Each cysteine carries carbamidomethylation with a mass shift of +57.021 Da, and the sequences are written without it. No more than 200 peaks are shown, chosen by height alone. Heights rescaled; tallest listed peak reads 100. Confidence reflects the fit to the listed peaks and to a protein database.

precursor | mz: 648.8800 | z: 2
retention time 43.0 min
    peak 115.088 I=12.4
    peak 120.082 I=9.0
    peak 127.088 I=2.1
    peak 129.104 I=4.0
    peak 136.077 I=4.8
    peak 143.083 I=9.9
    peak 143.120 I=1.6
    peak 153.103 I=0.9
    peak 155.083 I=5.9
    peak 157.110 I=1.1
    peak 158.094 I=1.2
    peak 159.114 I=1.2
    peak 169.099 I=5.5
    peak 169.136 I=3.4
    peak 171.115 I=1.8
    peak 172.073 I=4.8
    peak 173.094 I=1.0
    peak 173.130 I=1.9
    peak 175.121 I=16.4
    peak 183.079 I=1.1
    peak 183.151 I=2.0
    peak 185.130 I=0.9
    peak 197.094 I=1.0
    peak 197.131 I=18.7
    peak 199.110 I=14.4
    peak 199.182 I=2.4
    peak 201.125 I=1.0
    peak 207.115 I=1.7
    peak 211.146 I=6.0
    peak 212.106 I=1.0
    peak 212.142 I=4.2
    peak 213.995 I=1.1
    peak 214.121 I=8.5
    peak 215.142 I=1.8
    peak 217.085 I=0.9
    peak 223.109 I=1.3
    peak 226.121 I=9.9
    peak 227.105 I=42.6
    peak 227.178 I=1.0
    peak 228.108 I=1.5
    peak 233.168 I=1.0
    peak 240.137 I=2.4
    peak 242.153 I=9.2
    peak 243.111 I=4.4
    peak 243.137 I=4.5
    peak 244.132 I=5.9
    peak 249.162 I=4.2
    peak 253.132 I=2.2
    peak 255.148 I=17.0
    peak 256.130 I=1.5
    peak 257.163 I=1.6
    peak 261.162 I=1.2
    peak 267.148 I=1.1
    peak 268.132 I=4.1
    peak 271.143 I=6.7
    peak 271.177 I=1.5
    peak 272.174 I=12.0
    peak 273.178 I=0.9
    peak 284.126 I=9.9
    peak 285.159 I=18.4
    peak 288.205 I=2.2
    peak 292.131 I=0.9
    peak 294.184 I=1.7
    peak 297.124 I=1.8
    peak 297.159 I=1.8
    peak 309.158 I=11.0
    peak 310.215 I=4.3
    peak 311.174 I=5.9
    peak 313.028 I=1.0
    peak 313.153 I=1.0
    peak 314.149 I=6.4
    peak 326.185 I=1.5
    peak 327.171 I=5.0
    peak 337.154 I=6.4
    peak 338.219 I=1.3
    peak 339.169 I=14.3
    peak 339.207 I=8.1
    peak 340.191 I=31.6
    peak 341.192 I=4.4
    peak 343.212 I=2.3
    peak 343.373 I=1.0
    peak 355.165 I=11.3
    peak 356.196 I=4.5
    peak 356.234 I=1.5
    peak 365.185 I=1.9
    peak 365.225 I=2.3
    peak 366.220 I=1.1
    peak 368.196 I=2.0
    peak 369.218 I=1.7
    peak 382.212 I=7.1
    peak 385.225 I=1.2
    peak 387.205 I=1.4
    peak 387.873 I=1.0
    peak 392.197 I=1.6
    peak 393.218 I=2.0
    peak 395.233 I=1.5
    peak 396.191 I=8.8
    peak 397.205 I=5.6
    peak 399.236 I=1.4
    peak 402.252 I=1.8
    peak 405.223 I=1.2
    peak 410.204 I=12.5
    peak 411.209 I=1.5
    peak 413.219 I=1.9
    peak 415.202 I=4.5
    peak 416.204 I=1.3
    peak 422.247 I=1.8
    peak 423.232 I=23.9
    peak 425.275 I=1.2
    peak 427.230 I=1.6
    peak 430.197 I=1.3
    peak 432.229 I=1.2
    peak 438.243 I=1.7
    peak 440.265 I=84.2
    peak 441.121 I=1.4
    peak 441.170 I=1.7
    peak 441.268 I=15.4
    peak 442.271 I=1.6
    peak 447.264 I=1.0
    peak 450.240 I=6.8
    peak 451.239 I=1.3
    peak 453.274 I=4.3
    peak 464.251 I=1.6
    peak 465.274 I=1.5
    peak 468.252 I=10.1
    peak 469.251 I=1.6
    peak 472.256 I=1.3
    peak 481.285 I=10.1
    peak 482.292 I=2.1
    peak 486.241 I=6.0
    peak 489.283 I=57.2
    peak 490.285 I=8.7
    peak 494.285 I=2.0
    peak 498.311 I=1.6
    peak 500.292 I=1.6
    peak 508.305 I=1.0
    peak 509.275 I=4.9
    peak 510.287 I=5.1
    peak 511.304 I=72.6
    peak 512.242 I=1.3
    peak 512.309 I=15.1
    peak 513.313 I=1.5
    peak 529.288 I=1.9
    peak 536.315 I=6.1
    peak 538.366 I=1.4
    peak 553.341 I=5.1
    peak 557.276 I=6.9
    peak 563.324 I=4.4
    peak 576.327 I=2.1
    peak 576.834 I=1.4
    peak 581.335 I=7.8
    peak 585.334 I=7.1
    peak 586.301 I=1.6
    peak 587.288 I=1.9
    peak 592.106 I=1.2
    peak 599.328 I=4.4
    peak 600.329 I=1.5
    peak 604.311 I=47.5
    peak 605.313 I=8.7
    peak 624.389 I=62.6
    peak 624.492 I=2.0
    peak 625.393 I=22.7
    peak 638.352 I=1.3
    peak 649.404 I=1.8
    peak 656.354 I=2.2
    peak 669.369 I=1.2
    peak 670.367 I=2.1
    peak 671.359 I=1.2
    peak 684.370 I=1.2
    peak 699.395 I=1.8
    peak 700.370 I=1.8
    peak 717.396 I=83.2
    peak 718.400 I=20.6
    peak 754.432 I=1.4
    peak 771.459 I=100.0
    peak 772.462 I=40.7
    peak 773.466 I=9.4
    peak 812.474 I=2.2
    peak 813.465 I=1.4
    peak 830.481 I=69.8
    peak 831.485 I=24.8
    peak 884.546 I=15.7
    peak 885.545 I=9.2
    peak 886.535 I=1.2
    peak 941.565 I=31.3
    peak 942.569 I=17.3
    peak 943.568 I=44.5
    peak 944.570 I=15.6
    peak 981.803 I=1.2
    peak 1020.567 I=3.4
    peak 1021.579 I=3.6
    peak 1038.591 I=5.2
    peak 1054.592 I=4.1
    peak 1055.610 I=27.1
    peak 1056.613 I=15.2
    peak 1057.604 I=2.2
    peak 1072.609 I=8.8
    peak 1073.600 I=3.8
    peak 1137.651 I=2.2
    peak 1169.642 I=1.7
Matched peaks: 771.459 y7, 440.265 y4, 511.304 y5, 624.389 y6, 772.462 y7 M+1, 941.565 y9, 1055.610 y10, 625.393 y6 M+1, 285.159 internal AVN, 942.569 y9 M+1, 255.148 y2-NH3, 175.121 y1, 884.546 y8, 441.268 y4 M+1, 1056.613 y10 M+1, 512.309 y5 M+1, 339.169 b4-NH3, 115.088 a2, 272.174 y2, 143.083 b2, 773.466 y7 M+2, 242.153 b3, 885.545 y8 M+1, 120.082 Imm-F, 396.191 b5-NH3, 214.121 internal VN, 271.143 internal VNG, 169.099 internal AP, 1038.591 y10-NH3, 509.275 b6-NH3, 172.073 internal NG, 356.196 b4, 240.137 internal APA, 343.212 y3, 1137.651 y11-NH3, 413.219 b5, 171.115 internal AV, 442.271 y4 M+2, 143.120 internal AV-CO, 513.313 y5 M+2, 326.185 y3-NH3, 754.432 y7-NH3, 432.229 internal NGLF, 261.162 internal LF, 158.094 y1-NH3, 385.225 a5, 157.110 y1-H2O, 233.168 internal LF-CO, 273.178 y2 M+1, 185.130 internal LA
Candidate peptides:
1. AAVNGLFLAPAPR - 99%
PTMs: none; Molecular formula: C60H97N17O15; Intensity explained: 44%; Cleavages seen: 11 of 12; Neutral mass: 1295.745 Da; Residues the ladder does not order: none
Probably co-isolated: AGPELLLDSNIR (2+), giving 226.121 b3, 288.205 y2, 355.165 b4, 402.252 y3, 468.252 b5, 489.283 y4, 581.335 b6, 604.311 y5, 717.396 y6, 830.481 y7, 943.568 y8, 1072.609 y9

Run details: Sample: Homo sapiens. Peptide fragmentation: HCD.